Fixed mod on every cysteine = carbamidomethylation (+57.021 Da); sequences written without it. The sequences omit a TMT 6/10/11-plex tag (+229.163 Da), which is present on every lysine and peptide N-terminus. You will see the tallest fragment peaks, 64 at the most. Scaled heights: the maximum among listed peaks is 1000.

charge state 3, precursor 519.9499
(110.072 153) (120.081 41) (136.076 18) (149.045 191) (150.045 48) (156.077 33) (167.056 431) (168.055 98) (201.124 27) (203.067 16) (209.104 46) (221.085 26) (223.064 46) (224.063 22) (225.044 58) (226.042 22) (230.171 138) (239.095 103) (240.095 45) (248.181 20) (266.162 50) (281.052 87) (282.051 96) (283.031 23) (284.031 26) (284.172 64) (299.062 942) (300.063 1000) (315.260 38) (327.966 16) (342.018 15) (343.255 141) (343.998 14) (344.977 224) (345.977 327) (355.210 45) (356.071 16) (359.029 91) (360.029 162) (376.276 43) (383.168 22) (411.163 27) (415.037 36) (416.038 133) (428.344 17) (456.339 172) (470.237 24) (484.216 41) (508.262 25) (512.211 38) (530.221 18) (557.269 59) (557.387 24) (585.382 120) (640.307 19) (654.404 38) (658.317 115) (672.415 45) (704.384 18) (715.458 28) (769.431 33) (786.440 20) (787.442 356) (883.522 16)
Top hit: LIESDLNS[+79.9663]K isolated at M+1
Probability: 90%
Alternatives: -
Modified residues: phosphorylation on S8 | Calculated monoisotopic mass: 1555.8264 Da | Intensity explained: 18% | From protein: Protein phosphatase 1 regulatory subunit 12B (Ppp1r12b, Q8BG95)
Fragment ions:
(110.072 153)[unknown] (120.081 41)[unknown] (136.076 18)[unknown] (149.045 191)[unknown] (150.045 48)[unknown] (156.077 33)[unknown] (167.056 431)[unknown] (168.055 98)[unknown] (201.124 27)[unknown] (203.067 16)[unknown] (209.104 46)[unknown] (221.085 26)[unknown] (223.064 46)[unknown] (224.063 22)[unknown] (225.044 58)[unknown] (226.042 22)[unknown] (230.171 138)[whole tag] (239.095 103)[unknown] (240.095 45)[unknown] (248.181 20)[unknown] (266.162 50)[unknown] (281.052 87)[unknown] (282.051 96)[unknown] (283.031 23)[unknown] (284.031 26)[unknown] (284.172 64)[unknown] (299.062 942)[unknown] (300.063 1000)[unknown] (315.260 38)[a1] (327.966 16)[unknown] (342.018 15)[unknown] (343.255 141)[b1] (343.998 14)[unknown] (344.977 224)[unknown] (345.977 327)[unknown] (355.210 45)[unknown] (356.071 16)[unknown] (359.029 91)[unknown] (360.029 162)[unknown] (376.276 43)[y1] (383.168 22)[unknown] (411.163 27)[unknown] (415.037 36)[unknown] (416.038 133)[unknown] (428.344 17)[a2] (456.339 172)[b2] (470.237 24)[unknown] (484.216 41)[unknown] (508.262 25)[unknown] (512.211 38)[unknown] (530.221 18)[unknown] (557.269 59)[unknown] (557.387 24)[a3] (585.382 120)[b3] (640.307 19)[unknown] (654.404 38)[b4-H2O] (658.317 115)[unknown] (672.415 45)[b4] (704.384 18)[unknown] (715.458 28)[unknown] (769.431 33)[b5-H2O] (786.440 20)[unknown] (787.442 356)[b5] (883.522 16)[unknown]

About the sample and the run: The sample was sourced from Mus musculus. Sample details: strain: C57BL/6J; material: pancreatic islets.